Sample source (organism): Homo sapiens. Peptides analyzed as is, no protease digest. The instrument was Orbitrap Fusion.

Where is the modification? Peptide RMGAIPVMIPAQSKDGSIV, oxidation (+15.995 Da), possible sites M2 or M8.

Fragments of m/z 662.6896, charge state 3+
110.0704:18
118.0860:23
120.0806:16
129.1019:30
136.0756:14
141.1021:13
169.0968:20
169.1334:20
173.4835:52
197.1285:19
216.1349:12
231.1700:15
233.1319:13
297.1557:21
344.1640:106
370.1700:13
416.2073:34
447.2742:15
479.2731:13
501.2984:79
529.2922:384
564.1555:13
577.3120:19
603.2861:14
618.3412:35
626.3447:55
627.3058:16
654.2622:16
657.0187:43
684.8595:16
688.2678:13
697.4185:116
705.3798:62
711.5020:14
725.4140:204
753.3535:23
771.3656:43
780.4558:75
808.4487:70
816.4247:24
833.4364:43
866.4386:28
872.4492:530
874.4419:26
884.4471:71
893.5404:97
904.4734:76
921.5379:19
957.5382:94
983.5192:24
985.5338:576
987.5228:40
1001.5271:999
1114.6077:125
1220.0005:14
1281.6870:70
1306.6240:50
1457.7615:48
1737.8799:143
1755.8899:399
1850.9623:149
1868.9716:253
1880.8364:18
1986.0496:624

M8 accounts for b5 at 529.2922, b6 at 626.3447 and b7 at 725.4140, which M2 cannot do. The location is M8: RMGAIPVM[Oxidation]IPAQSKDGSIV.

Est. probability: 99%
Ions assigned: [(1001.5271, "y10"), (1986.0496, "parent"), (985.5338, "b9"), (872.4492, "b8"), (1755.8899, "b17"), (529.2922, "b5"), (1868.9716, "b18"), (725.4140, "b7"), (1850.9623, "b18-H2O"), (1737.8799, "b17-H2O"), (1114.6077, "y11"), (697.4185, "a7"), (344.1640, "internal PVM[Oxidation]"), (957.5382, "a9"), (501.2984, "a5"), (904.4734, "y9"), (808.4487, "b8-CH4SO"), (1281.6870, "b12"), (705.3798, "y7"), (626.3447, "b6"), (1457.7615, "y14"), (833.4364, "y8"), (657.0187, "parent-NH3(3+)"), (618.3412, "y6"), (416.2073, "b4"), (983.5192, "y10-H2O"), (118.0860, "y1"), (297.1557, "internal PAQ"), (169.1334, "internal PV-CO"), (169.0968, "internal PA"), (921.5379, "b9-CH4SO"), (577.3120, "b11(2+)"), (197.1285, "internal PV"), (684.8595, "b13(2+)"), (627.3058, "internal PAQSKD"), (231.1700, "y2"), (141.1021, "internal PA-CO"), (216.1349, "internal SK")]